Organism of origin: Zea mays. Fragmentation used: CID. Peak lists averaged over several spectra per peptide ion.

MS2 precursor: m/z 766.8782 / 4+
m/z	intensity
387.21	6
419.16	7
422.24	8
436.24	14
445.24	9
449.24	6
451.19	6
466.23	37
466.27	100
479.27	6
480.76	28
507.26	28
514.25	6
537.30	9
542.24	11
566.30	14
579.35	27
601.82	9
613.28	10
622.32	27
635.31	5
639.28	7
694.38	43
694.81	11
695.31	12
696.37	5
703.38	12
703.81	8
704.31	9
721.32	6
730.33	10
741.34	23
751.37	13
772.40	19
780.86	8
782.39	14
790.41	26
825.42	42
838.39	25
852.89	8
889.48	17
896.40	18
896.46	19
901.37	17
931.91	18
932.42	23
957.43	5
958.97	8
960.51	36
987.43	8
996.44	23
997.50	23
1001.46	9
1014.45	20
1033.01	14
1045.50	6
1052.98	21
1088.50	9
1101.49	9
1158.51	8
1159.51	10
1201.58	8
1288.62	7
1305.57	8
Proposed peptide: AVAHQPVSVAIEASGSHFQFYSEGVFSGR - 99%
Mods: none; Monoisotopic mass: 3063.4839 Da; Explained intensity: 48%; Order not shown by the fragments: A1-Q5, P6-V7, G15-S16, H17-Q19, G24-V25, F26-R29
Interpreted peaks:
466.23: y(4)
622.32: y(6)
751.37: y(7)
838.39: y(8)
1001.46: y(9)
780.86: y(13)^2
852.89: y(15)^2
896.40: y(16)^2
931.91: y(17)^2
996.44: y(18)^2
1052.98: y(19)^2
1088.50: y(20)^2
507.26: b(5)
703.38: b(7)
790.41: b(8)
889.48: b(9)
445.24: b(9)^2
960.51: b(10)
480.76: b(10)^2
537.30: b(11)^2
601.82: b(12)^2
958.97: b(19)^2
703.81: y(12)-17^2
987.43: y(18)-18^2
772.40: b(8)-18
436.24: b(9)-18^2
479.27: a(5)
704.31: y(12)-17^2+i
932.42: y(17)^2+i